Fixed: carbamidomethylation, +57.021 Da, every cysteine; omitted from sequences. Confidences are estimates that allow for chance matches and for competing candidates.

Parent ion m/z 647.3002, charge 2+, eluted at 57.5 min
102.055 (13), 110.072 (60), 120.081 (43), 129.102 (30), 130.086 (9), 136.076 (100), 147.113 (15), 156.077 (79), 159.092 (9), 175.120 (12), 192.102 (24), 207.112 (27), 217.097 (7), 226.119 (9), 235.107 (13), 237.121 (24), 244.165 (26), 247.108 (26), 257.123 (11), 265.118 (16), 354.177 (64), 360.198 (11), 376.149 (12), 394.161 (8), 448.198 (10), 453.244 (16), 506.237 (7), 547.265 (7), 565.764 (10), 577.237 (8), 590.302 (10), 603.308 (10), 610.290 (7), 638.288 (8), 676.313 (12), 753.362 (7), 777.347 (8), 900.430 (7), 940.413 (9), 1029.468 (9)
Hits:
* YTEFYHVPTH 99%
Formula: C62H80N14O17 | Monoisotopic mass: 1292.5826 Da | Precursor mass error: +2.5 ppm | Intensity explained: 71% | Neutral mass: 1292.586 Da | Residues whose order the peaks leave open: none
Fragment annotation: 102.055 [Imm-E] | 110.072 [Imm-H] | 120.081 [Imm-F] | 136.076 [Imm-Y] | 156.077 [y1] | 237.121 [a2] | 247.108 [b2-H2O] | 257.123 [y2] | 265.118 [b2] | 354.177 [y3] | 376.149 [b3-H2O] | 394.161 [b3] | 448.198 [int(FYH)] | 453.244 [y4] | 506.237 [y8-H2O(2+)] | 547.265 [int(FYHV)] | 565.764 [y9(2+)] | 577.237 [int(EFYH)] | 590.302 [y5] | 638.288 [p-H2O(2+)] | 753.362 [y6] | 900.430 [y7] | 940.413 [b7] | 1029.468 [y8]

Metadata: Origin (species): Homo sapiens. Fragmentation used: HCD.